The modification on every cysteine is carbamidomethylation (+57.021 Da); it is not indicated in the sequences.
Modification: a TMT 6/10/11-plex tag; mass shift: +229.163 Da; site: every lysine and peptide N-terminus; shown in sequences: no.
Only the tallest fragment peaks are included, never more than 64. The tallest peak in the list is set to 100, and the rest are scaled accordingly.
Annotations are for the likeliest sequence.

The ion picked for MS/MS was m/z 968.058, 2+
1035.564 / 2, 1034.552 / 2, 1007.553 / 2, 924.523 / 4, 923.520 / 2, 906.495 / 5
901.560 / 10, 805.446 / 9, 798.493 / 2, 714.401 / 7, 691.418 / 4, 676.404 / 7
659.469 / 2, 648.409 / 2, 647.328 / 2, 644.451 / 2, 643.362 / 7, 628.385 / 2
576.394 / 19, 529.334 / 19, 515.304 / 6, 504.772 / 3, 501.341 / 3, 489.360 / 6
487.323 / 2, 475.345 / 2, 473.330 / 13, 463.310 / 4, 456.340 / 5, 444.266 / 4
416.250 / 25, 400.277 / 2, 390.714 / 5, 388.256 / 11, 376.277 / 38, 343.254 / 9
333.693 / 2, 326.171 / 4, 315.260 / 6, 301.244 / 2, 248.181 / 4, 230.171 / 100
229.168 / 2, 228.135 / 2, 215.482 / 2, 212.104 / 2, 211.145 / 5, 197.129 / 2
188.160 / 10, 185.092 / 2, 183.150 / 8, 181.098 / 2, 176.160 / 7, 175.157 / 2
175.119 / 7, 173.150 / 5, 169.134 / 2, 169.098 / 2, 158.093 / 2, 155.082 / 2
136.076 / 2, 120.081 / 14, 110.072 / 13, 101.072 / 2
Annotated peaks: Imm-Q = 101.072, Imm-F = 120.081, tag ion = 230.171, PLD internal = 326.171, y1 = 376.277, a1 = 388.256, b1 = 416.250, y2 = 489.360, a2 = 501.341, b2 = 529.334, y3 = 576.394, a3 = 648.409, b3 = 676.404, y4 = 691.418, b4 = 805.446, y6 = 901.560, b5 = 906.495, b6 = 1034.552, b6 iso1 = 1035.564
Best hit: WLFETQPLDSIK, secure
Theoretical neutral mass: 1934.0919 Da
Share of listed intensity explained: 61%
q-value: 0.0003
Protein: Xin actin-binding repeat-containing protein 2 (Xirp2, Q4U4S6)
Protein positions: 829-840
Taxon: Mus musculus
Order not shown by the fragments: P7-L8

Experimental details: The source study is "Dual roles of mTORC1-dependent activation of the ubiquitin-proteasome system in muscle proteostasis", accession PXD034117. Species: Mus musculus. Digestion: trypsin. Instrument | Q Exactive HF.